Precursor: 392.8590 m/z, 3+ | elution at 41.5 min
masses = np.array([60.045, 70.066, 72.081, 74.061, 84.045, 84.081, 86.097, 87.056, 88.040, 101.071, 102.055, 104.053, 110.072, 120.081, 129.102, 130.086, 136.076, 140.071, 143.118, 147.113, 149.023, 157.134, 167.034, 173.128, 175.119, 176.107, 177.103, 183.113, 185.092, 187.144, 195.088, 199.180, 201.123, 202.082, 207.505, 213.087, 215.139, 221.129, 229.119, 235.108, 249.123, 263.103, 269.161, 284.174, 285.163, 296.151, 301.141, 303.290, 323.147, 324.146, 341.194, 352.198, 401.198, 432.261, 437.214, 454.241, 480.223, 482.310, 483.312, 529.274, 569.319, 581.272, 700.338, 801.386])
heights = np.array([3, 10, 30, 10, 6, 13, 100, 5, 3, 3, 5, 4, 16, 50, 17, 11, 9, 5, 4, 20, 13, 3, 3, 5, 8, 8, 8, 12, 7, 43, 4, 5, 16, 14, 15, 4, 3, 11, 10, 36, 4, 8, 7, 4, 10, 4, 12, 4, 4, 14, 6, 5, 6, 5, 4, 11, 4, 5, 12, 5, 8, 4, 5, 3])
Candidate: LDFTGNSTGHK, probability 99%
Modifications: none; Calculated mass: 1175.5571 Da; Error: -1.6 ppm; Matched intensity: 43%; Cleavages seen: 7 of 10; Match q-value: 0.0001; Protein's organism: Mus musculus
Annotated peaks: y(1) at 147.113, y(1) 2+ at 74.061, y(2) at 284.174, y(3) at 341.194, y(5) at 529.274, y(7) at 700.338, y(8) at 801.386, y(8) 2+ at 401.198, b(2) at 229.119, y(1)-H2O at 129.102, y(1)-NH3 at 130.086, a(2) at 201.123, imm S at 60.045, imm K-NH3 at 84.081, imm L/I at 86.097, imm N at 87.056, imm D at 88.040, imm H at 110.072, imm F at 120.081

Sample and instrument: This one is from Mus musculus. Recorded for this sample: strain: TSGFP trophoblast stem cell line; material: trophoblast stem cells; genotype: Tbl1x-3xFlag overexpression; treatment: PD0325901; dose: 3 µM; extract: anti-FLAG co-immunoprecipitation of nuclear extract, on-bead digest; method: Q Exactive HF. Digestion of the proteins employed trypsin. Acquired with HCD fragmentation.